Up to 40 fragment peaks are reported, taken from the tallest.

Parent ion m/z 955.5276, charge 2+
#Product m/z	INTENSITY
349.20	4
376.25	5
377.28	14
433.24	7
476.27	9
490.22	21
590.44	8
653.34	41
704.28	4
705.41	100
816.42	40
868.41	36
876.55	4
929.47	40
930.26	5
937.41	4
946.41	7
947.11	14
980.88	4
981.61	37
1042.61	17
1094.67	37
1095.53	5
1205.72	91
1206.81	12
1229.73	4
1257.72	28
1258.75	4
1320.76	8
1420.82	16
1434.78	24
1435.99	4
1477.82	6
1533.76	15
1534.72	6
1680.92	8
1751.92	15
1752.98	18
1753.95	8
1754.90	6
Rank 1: (tmt)-FVNDYILYYGGK(tmt)
P(correct): 99%
Alternative assignments: none in contention
Mods: a TMT 6/10/11-plex tag on the N-terminus and a TMT 6/10/11-plex tag on K12 | Backbone bonds with an ion: 11 of 11 | Organism: Homo sapiens | Neutral mass: 1909.041 Da | Residues whose order the peaks leave open: none
What each peak is: 349.20 [a(1)]; 376.25 [y(1)]; 377.28 [b(1)]; 433.24 [y(2)]; 476.27 [b(2)]; 490.22 [y(3)]; 590.44 [b(3)]; 653.34 [y(4)]; 705.41 [b(4)]; 816.42 [y(5)]; 868.41 [b(5)]; 929.47 [y(6)]; 946.41 [parent-H2O++]; 981.61 [b(6)]; 1042.61 [y(7)]; 1094.67 [b(7)]; 1095.53 [b(7) M+1]; 1205.72 [y(8)]; 1206.81 [y(8) M+1]; 1229.73 [a(8)]; 1257.72 [b(8)]; 1258.75 [b(8) M+1]; 1320.76 [y(9)]; 1420.82 [b(9)]; 1434.78 [y(10)]; 1477.82 [b(10)]; 1533.76 [y(11)]

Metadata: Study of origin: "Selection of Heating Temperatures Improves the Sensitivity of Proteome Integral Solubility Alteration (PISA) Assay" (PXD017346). The origin of the sample is Homo sapiens. Sample conditions: material: cell line lysate. Enzymatic digestion was performed using trypsin. Instrument: Orbitrap Fusion, CID. Fragment m/z values are accurate only to about 0.5.